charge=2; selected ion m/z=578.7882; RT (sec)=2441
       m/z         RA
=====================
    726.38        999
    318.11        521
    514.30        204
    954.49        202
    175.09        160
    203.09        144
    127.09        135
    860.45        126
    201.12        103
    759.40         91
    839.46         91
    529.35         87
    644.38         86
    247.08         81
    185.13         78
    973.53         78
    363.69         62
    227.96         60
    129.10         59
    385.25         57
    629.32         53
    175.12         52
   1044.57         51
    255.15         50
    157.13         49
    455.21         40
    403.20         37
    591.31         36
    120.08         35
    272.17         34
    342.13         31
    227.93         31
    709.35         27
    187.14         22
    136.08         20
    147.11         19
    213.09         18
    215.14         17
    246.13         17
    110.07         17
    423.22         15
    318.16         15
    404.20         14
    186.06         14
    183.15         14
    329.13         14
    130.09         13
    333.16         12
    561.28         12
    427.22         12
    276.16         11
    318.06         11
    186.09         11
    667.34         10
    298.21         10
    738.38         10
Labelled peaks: 175.12 (y1), 272.17 (y2), 385.25 (y3), 514.30 (y4), 629.32 (y5), 726.38 (y6), 363.69 (y6 2+), 839.46 (y7), 954.49 (y8), 203.09 (b2), 318.11 (b3), 255.15 (y2-NH3), 709.35 (y6-NH3), 175.09 (a2), 213.09 (int(PD)), 247.08 (int(MD)), 342.13 (int(PDE)), 455.21 (int(IPDE))
Putative peptide: AMDIPDELPR 0.99
Modifications: none | Monoisotopic mass: 1155.5594 Da | Precursor error: +2.1 ppm | Measured neutral mass: 1155.562 Da | Residues the ladder does not order: A1-M2

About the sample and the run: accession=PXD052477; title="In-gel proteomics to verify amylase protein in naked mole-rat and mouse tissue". Species listed for the study: Mus musculus and Heterocephalus glaber. Sample details: extract: in-gel tryptic digest. Protease: trypsin. Spectra were acquired by HCD fragmentation; the instrument was Orbitrap Exploris 480.